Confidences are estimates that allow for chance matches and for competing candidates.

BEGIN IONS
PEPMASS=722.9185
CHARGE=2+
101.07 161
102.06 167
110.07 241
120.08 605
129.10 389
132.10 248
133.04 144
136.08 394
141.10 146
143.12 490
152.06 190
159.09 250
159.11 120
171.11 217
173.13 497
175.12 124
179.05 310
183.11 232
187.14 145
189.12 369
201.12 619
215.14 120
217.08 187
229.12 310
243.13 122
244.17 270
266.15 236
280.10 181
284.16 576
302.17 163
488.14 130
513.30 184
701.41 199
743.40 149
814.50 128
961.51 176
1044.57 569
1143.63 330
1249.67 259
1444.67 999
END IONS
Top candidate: VTTVTEIGKDVIGL (confidence 99%)
Molecular formula: C64H113N15O22; Calculated mass: 1443.8185 Da; Error: +2.8 ppm; Intensity explained: 31%; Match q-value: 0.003; Protein: Coatomer subunit alpha (Copa, Q8CIE6); Taxon: Mus musculus; Precursor neutral mass: 1443.822 Da; Specificity: one end was not made by the enzyme; Stretches of unproven order: V1-T2, V4-E6, I7-V11
Marked peaks:
mz,ion
102.06,imm E
132.10,y1
171.11,y2-H2O
173.13,a2
183.11,b2-H2O
189.12,y2
201.12,b2
284.16,b3-H2O
302.17,b3
814.50,y8
1143.63,b11

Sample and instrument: Sample organism: Mus musculus. Enzymatic digestion was performed using trypsin. Instrument of acquisition: timsTOF. Charge deconvolution was applied to those fragments whose charge was readable.